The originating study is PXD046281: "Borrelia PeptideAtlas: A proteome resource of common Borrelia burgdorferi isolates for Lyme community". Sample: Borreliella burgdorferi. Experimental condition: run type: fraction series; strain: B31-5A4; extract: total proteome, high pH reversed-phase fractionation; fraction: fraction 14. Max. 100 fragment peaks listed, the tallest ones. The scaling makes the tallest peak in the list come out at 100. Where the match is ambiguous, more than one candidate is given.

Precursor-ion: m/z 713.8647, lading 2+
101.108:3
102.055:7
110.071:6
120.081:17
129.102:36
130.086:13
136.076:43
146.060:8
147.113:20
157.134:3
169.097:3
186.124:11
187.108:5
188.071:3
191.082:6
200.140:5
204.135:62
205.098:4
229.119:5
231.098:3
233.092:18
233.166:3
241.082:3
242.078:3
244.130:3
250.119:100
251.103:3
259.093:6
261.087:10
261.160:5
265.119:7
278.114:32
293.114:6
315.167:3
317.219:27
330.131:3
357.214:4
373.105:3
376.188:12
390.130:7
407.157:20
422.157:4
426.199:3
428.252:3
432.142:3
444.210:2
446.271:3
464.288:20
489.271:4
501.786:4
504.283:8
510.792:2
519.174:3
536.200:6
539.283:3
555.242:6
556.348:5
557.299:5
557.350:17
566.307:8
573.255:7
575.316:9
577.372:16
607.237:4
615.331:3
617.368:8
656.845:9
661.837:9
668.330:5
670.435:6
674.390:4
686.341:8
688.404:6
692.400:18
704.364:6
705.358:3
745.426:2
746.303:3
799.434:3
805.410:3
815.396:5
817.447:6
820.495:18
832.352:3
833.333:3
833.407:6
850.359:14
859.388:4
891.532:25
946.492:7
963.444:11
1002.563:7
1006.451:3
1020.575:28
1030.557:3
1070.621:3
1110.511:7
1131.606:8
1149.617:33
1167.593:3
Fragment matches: y(2) 204.135, y(3) 317.219, y(4) 464.288, imm(F) 120.081, y(5) 577.372, b(6) 850.359, y(2)-H2O 186.124, b(7) 963.444, b(8) 1110.511, imm(H) 110.071, y(2)-NH3 187.108, internal DKI 357.214, precursor-NH3(2+) 705.358, y(9) 1070.621, b(6)-H2O 832.352, b(6)-NH3 833.333, imm(K) 101.108, y(4)-H2O 446.271
Best candidate: [+42.0106]-FS[+79.9663]DKIHIFIKG
ID confidence: confident
Modifications: acetylation on the N-terminus and phosphorylation on S2; Calculated mass: 1425.7058 Da; Backbone bonds with an ion: 5 of 10; Observed mass: 1425.715 Da; Stretches of unproven order: F1-S2, D3-H6, K10-G11